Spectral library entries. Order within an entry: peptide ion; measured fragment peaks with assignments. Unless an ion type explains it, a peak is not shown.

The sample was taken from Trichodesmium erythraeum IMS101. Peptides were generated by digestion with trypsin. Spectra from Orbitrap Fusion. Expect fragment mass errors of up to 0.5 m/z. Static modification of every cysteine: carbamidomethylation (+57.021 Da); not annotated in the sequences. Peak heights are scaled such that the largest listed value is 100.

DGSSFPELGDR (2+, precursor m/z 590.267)
173.02 22 [b2+];
175.16 18 [y1+];
330.13 14 [y3-NH3+];
343.65 17 [y6++];
460.24 20 [y4+];
494.21 14 [b5+];
686.32 100 [y6+];
687.37 18 [y6+ isotope];
920.43 19 [y8+]
Estimated probability: 99%